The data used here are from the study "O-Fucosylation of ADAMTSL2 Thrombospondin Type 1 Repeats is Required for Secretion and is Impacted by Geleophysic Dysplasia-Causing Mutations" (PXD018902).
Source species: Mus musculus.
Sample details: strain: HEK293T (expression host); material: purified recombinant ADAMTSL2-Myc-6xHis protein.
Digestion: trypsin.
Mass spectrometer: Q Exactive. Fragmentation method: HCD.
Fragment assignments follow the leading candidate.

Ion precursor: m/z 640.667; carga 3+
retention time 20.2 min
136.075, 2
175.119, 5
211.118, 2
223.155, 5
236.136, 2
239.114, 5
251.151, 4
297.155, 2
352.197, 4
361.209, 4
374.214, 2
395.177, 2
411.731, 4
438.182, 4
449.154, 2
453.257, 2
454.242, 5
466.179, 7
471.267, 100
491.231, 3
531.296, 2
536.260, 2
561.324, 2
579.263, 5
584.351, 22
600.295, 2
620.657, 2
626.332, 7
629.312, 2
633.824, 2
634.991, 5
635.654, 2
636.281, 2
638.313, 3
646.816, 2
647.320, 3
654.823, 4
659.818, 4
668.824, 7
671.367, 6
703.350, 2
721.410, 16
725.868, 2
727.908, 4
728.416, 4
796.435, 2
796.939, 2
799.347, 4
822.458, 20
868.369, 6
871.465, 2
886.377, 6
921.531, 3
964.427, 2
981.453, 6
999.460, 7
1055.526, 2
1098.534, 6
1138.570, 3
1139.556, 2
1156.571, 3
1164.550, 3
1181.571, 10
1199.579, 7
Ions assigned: 136.075 imm Y, 175.119 y1, 211.118 TH-CO internal, 223.155 HL-CO internal, 236.136 y5^2, 239.114 TH internal, 251.151 HL internal, 297.155 PAGA internal, 352.197 THI internal, 361.209 y7^2, 374.214 y4, 411.731 y8^2, 438.182 a4, 449.154 b4-NH3, 454.242 y5-NH3, 466.179 b4, 471.267 y5, 491.231 b9-H2O^2, 531.296 y15^3, 561.324 y11^2, 579.263 b5, 584.351 y6, 600.295 b11^2, 634.991 parent-NH3^3, 636.281 b6, 659.818 b12-H2O^2, 668.824 b12^2, 671.367 y13^2, 721.410 y7, 727.908 y14^2, 728.416 y14^2 13C, 796.435 y15^2, 796.939 y15^2 13C, 799.347 b7, 822.458 y8, 868.369 b8-H2O, 886.377 b8, 921.531 y9, 981.453 b9-H2O, 999.460 b9, 1098.534 b10, 1181.571 b11-H2O, 1199.579 b11
Sequences that fit:
1. (carb)-GNNHLGYSLVTHIPAGAR	leaning, 80%